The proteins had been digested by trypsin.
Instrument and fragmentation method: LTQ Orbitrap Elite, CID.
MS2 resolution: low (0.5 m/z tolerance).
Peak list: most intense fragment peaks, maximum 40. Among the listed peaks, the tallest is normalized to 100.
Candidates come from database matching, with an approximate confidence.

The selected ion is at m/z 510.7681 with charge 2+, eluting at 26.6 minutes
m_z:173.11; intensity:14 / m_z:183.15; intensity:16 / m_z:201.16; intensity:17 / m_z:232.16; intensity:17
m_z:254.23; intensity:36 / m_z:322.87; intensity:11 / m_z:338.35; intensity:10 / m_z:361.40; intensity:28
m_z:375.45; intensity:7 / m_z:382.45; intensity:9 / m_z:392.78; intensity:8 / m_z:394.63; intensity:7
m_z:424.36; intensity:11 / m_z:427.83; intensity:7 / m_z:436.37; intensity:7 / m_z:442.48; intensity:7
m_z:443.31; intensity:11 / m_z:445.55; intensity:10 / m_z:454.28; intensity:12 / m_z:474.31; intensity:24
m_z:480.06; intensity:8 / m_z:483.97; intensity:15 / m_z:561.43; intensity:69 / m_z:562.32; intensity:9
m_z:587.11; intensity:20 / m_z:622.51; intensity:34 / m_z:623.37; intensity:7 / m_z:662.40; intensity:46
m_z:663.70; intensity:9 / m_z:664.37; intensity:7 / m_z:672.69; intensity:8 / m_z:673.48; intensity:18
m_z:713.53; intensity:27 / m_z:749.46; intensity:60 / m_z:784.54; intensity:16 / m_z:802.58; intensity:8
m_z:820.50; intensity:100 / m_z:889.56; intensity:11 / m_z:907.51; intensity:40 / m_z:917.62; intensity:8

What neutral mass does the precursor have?
Result 1019.522 Da; calc: (m/z − 1.00728) × 2.

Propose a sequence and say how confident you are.
ISASTSLEGR, 0.99

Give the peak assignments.
a2 = 173.11; b2-H2O = 183.15; b2 = 201.16; y2 = 232.16; b3-H2O = 254.23; y6-H2O 2+ = 322.87; y7 2+ = 375.45; b5-H2O = 442.48; y9 2+ = 454.28; y4 = 474.31; y5 = 561.43; y5 13C = 562.32; y6 = 662.40; y7 = 749.46; y8-H2O = 802.58; y8 = 820.50; y9-H2O = 889.56; y9 = 907.51

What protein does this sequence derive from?
Period circadian protein (per, P07663), residues 92 to 101.

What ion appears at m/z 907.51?
At m/z 907.51: y9, corresponding to the last 9 residues (SASTSLEGR), charge 1+.

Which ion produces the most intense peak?
What appears at m/z 820.50 is y8, namely the last 8 residues (ASTSLEGR), charge 1+.

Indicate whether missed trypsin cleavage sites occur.
Count: 0.